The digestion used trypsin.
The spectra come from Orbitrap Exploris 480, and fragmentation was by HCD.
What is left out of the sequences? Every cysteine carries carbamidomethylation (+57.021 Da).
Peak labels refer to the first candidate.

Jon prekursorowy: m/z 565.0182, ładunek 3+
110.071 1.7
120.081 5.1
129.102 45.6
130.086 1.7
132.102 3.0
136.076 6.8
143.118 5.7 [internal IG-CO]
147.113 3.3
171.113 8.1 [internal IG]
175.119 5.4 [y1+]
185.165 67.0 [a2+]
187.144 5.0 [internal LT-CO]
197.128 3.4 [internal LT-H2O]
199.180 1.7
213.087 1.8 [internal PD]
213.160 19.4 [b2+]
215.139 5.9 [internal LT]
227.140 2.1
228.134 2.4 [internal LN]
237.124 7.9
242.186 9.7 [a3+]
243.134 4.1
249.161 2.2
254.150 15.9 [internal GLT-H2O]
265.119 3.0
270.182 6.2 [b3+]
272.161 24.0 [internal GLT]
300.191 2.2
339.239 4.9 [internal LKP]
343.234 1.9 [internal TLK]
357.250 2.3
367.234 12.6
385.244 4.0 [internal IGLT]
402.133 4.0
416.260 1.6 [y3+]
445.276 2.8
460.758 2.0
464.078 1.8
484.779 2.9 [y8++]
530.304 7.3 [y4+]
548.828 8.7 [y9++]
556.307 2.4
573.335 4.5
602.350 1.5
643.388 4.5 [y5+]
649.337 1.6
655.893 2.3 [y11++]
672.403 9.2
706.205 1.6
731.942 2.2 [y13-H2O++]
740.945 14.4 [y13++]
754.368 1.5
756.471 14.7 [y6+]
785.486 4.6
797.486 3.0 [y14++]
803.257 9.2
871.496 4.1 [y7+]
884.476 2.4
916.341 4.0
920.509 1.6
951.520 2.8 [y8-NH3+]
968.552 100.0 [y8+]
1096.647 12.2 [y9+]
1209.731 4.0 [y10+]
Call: VIGLTLKPDLLNQIR (confidence 99%)
Modified residues: none
Mass error: +1.8 ppm
Backbone bonds with an ion: 13 of 14
Observed mass: 1692.033 Da